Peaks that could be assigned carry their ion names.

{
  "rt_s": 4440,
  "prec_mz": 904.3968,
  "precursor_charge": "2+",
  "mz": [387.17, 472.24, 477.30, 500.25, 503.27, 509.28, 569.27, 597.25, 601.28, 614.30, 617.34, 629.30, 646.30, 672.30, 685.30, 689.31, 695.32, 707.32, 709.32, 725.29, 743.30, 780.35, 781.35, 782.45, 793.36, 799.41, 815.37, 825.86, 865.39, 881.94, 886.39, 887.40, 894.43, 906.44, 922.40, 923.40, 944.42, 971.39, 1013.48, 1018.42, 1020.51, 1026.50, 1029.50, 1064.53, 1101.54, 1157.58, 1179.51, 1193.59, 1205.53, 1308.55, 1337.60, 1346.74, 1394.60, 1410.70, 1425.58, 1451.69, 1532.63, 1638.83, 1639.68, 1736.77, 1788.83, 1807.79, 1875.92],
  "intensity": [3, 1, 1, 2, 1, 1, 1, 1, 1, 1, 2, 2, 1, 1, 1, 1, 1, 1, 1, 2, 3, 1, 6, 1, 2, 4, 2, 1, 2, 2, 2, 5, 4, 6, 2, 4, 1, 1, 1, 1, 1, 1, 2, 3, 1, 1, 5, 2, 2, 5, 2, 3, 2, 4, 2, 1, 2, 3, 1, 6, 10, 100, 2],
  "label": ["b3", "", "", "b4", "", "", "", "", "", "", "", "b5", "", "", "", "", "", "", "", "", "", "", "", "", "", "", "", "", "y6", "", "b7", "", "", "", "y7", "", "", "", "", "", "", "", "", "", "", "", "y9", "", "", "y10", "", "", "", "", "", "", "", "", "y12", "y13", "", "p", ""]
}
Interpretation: APW[Dioxidation]IEQEGPEYWDR
ID confidence: 0.40
Observed mass: 1806.779 Da

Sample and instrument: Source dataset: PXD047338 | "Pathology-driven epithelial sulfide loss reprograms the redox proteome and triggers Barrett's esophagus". The sample is from Homo sapiens. The study examines protein persulfidation and total proteome changes in esophageal epithelium across healthy squamous, reflux-exposed (GERD) and metaplastic (Barrett's esophagus) tissue from patients. Experimental models altering hydrogen sulfide levels are also used. Recorded for this sample: material: esophageal biopsy. The protein sample was treated with trypsin for digestion. Instrument used: timsTOF Pro 2.